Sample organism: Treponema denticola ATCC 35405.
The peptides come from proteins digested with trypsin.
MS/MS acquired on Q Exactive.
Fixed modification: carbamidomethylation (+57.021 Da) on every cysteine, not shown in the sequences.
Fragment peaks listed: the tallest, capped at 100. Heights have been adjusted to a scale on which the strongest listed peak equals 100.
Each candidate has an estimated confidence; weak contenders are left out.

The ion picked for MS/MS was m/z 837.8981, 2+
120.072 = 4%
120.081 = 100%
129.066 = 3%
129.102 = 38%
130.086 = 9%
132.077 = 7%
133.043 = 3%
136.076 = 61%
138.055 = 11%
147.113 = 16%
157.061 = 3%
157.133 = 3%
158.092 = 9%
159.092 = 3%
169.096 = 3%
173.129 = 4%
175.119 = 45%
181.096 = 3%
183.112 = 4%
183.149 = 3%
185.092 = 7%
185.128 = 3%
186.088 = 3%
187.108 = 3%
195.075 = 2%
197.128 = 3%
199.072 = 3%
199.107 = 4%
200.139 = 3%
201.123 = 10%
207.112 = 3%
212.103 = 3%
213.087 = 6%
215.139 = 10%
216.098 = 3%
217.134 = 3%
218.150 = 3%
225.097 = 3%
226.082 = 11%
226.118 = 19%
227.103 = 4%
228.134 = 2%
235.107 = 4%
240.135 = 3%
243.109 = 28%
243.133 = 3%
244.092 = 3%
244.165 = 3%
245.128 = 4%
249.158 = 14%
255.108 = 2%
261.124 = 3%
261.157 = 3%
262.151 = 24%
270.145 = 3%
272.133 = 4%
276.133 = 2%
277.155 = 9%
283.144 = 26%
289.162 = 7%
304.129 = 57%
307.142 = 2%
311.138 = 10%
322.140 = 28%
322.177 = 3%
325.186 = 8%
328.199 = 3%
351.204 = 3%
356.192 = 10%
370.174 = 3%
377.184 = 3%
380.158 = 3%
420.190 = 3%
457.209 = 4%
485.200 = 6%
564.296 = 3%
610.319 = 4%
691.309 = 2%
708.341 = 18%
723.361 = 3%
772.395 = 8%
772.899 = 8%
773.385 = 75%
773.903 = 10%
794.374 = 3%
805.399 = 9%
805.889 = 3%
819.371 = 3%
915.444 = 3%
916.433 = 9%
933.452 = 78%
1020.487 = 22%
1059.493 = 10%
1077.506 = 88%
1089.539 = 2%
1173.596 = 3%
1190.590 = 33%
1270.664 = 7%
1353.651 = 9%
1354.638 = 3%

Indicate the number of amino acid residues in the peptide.
Number of residues: 15.

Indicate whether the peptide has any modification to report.
No, there is none to report.

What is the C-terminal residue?
Arginine [R].

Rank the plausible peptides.
- SSFYLGSPQGSFQNR (99%)

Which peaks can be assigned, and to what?
175.119 y1; 289.162 y2; 708.341 y6; 933.452 y8; 1020.487 y9; 1077.506 y10; 1190.590 y11; 1353.651 y12; 794.374 y14(2+); 322.140 b3; 485.200 b4; 158.092 y1-NH3; 272.133 y2-NH3; 691.309 y6-NH3; 819.371 y7-NH3; 915.444 y8-H2O; 916.433 y8-NH3; 1059.493 y10-H2O; 157.061 b2-H2O; 304.129 b3-H2O; 457.209 a4; 185.092 SP internal; 186.088 QG internal; 207.112 SF-CO internal; 226.118 PQ internal; 235.107 SF internal; 243.109 QN internal; 249.158 YL-CO internal; 276.133 FQ internal; 277.155 YL internal; 283.144 FY-CO internal; 311.138 FY internal; 370.174 GSPQ internal; 420.190 QGSF internal; 120.081 imm(F); 136.076 imm(Y)

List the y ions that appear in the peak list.
y1, y2, y6, y8, y9, y10, y11, y12 and y14.

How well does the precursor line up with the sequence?
The mass error is +1.1 ppm, as the calculated m/z is 837.8972.

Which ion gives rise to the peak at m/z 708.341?
The peak at m/z 708.341 is y6: the last 6 residues (GSFQNR), charge 1+.

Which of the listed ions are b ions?
b3 and b4.